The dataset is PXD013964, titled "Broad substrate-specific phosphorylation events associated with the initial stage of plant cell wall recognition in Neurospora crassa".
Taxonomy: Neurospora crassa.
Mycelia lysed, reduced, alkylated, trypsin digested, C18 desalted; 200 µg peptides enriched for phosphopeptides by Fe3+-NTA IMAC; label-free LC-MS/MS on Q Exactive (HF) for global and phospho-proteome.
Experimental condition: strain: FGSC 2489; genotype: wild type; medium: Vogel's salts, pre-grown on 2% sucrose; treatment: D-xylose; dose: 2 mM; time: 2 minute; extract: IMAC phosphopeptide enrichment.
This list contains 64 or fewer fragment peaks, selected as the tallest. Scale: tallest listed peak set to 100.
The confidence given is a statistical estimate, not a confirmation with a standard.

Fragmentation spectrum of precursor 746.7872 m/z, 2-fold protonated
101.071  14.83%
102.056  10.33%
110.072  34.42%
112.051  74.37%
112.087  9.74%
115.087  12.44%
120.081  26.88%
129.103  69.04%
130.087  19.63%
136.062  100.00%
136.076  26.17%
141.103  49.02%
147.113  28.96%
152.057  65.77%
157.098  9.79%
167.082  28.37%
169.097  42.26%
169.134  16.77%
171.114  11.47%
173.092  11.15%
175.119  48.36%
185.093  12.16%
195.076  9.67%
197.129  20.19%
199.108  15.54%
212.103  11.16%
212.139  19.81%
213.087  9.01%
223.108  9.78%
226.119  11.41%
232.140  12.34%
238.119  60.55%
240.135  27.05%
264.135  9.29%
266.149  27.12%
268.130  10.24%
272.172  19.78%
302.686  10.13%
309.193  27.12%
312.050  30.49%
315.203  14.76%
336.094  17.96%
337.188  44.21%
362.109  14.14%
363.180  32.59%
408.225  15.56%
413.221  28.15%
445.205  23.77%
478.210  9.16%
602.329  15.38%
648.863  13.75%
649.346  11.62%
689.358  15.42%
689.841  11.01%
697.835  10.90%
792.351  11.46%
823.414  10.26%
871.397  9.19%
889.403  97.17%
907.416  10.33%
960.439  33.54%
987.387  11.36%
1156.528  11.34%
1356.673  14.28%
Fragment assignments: Imm-R-NH3 at 112.087 | a2 at 141.103 | b2 at 169.097 | y1 at 175.119 | b3-H3PO4 at 238.119 | b3 at 336.094 | b4-H3PO4 at 337.188 | y3 at 363.180 | b5-H3PO4 at 408.225 | y8-H3PO4 2+ at 445.205 | y7-H3PO4 at 792.351 | y8-H3PO4 at 889.403 | y9-H3PO4 at 960.439 | y8 at 987.387
Possible peptides:
1) APS[+79.9663]VAPT[+79.9663]NMTGMR 0.65
2) APS[+79.9663]VAPTNMT[+79.9663]GMR 0.35
Positional isomers that this scan does not fully resolve.
Neutral mass: 1491.560 Da